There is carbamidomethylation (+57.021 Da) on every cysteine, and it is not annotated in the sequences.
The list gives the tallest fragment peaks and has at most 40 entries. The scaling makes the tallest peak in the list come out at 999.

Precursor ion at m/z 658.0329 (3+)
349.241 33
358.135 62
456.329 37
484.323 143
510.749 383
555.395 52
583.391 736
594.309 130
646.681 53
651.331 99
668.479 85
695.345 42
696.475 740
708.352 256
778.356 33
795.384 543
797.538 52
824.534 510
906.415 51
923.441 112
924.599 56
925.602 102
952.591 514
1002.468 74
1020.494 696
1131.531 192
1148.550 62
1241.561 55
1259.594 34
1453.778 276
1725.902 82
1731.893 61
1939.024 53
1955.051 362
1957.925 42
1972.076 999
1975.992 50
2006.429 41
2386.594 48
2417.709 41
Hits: {"RITLVLQQPQSGGPQGHR": 0.99}
PTMs: none; Molecular formula: C84H142N30O25; Precursor error: +0.3 ppm; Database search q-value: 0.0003; Source protein: Chromodomain-helicase-DNA-binding protein 8 (Chd8, Q09XV5); Location: 286-303; Protein's organism: Mus musculus; Neutral mass: 1971.077 Da; Stretches of unproven order: R1-L4, P14-R18
Interpreted peaks:
* 456.33 = a4
* 484.32 = b4
* 510.75 = y10++
* 555.40 = a5
* 583.39 = b5
* 594.31 = y5
* 651.33 = y6
* 668.48 = a6
* 695.35 = y13++
* 696.48 = b6
* 708.35 = y7
* 778.36 = y8-NH3
* 795.38 = y8
* 824.53 = b7
* 906.42 = y9-NH3
* 923.44 = y9
* 924.60 = a8
* 952.59 = b8
* 1020.49 = y10
* 1131.53 = y11-NH3
* 1148.55 = y11
* 1259.59 = y12-NH3
* 1972.08 = precursor

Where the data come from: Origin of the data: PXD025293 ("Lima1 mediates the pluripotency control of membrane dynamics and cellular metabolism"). The sample was sourced from Mus musculus. Sample conditions: treatment: proximity-dependent biotinylation of Lima1 interactors; extract: anti-biotin antibody enrichment of biotinylated peptides. Digestion of the proteins employed trypsin. Instrument of acquisition: timsTOF Pro. These are deconvoluted peaks, so an ion of higher charge, the precursor included, can appear at its 1+ m/z.